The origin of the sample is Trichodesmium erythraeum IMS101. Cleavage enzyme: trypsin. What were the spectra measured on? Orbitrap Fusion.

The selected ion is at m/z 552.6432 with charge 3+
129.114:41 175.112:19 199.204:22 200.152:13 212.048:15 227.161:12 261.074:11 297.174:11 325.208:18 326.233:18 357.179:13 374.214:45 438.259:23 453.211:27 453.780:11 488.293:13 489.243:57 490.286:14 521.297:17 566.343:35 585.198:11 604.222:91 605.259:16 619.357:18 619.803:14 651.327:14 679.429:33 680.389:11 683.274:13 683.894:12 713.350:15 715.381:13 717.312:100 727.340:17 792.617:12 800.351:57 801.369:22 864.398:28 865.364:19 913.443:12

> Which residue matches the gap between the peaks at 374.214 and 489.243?
The gap comes to 115.029. The residue that fits is aspartate (D), residue mass 115.027.

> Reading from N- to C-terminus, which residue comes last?
R (arginine).

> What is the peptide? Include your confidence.
1. LLKPGGILM(ox)LDDAQR	99%

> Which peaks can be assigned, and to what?
489.24: y4
374.21: y3
129.11: immonium R
679.43: b7
864.40: y7
175.11: y1
651.33: y12 2+
357.18: y3-NH3
715.38: y13 2+

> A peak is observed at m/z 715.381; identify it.
The ion at m/z 715.381 is y13 2+, corresponding to the last 13 residues (KPGGILMLDDAQR), charge 2+.

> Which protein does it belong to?
Uncharacterized protein (Tery_1485, Q115Q1), residues 253 to 267.